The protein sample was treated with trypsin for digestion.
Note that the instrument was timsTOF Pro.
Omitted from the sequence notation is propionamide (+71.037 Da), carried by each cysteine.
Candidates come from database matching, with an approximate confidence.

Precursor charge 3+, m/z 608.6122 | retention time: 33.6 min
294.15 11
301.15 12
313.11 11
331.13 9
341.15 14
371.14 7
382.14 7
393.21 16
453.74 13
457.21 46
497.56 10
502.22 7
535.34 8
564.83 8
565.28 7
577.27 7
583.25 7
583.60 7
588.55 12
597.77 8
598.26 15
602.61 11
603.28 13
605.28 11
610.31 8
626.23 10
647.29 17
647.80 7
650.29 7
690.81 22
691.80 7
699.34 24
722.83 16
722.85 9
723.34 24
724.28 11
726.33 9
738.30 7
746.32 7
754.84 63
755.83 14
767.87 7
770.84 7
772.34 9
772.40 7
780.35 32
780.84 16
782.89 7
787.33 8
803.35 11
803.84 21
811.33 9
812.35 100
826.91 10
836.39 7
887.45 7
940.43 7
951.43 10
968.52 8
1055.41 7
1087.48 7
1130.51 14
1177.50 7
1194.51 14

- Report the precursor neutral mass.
  A neutral mass of 1822.815 Da follows from (m/z − 1.00728) × 3.

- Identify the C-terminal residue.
  It is lysine (K).

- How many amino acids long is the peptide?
  It has 16 residues.

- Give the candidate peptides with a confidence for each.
  SLDGASVNEN(deam)HEIYM(ox)K (90%); or SLDGASVN(deam)ENHEIYM(ox)K (10%)

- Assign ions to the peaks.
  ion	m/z
y2	294.15
int(SVN)	301.15
int(DGAS)	331.13
int(EN(deam)H)	382.14
y3-CH4SO	393.21
y3	457.21
y9++	597.77
prec-H2O+++	602.61
y10++	647.29
y11++	690.81
y5	699.34
y12++	726.33
y13-NH3++	746.32
y13++	754.84
y6-CH4SO	772.40
y14-CH4SO++	780.35
y14-H2O++	803.35
y14-NH3++	803.84
y14++	812.35
y6	836.39
y7	951.43
y9-CH4SO	1130.51
y9-NH3	1177.50
y9	1194.51